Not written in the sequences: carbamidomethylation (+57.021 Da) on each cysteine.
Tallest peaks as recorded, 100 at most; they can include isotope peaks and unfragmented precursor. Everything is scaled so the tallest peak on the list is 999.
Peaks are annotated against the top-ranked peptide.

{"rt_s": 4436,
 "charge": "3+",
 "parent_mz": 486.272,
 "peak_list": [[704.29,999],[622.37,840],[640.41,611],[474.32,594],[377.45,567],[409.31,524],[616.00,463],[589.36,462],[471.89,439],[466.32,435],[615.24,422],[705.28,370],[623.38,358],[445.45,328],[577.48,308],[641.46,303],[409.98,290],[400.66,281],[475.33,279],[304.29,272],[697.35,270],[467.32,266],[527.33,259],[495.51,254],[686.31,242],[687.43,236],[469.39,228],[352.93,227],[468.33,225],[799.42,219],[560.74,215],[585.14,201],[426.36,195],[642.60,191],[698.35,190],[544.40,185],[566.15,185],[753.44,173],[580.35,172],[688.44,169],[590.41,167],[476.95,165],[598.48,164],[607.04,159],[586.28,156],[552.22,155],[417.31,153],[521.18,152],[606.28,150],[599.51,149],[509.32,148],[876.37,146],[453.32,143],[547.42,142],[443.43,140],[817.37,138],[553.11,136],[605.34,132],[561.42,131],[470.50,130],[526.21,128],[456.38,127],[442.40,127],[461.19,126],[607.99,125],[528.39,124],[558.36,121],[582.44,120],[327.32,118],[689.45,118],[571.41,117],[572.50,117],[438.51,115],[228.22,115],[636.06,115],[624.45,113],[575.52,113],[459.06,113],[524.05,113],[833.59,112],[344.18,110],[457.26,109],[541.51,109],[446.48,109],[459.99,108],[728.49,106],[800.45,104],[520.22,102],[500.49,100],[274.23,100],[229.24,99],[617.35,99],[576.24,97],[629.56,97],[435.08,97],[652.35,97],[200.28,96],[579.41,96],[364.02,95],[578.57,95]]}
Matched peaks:
417.31 y3 +IER
474.32 y4 +G
589.36 y5 +D
704.29 y6 +D
352.93 y6++
817.37 y7 +L
409.31 y7++
615.24 y11++
228.22 b2 +NI
327.32 b3 +V
527.33 b5 +VT
640.41 b6 +I
753.44 b7 +L
377.45 b7++
577.48 b11++
509.32 b5-H2O
590.41 y5 isotope
641.46 b6 isotope
705.28 y6 isotope
First choice: NIVVTILDDGIER
Confidence in the match: 0.99
Not ruled out: none in contention
Formula: C63H109N17O22
Calculated monoisotopic mass: 1455.7933 Da
Share of listed intensity explained: 32%
Bonds covered: 9 of 12
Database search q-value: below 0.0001
Protein: Proprotein convertase subtilisin/kexin type 5 (Pcsk5, Q04592)
Protein positions: 166-178
Protein's organism: Mus musculus

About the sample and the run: Sampled organism(s): Mus musculus. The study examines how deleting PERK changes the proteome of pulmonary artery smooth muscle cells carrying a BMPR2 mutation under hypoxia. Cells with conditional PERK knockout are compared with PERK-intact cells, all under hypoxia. The sample: material: pulmonary artery smooth muscle cells; genotype: BMPR2 mutant, PERK conditional knockout; treatment: hypoxia. Proteolytic enzyme: trypsin. Recorded on Orbitrap Fusion ETD. Fragments were measured at unit resolution, so match them within 0.5 m/z.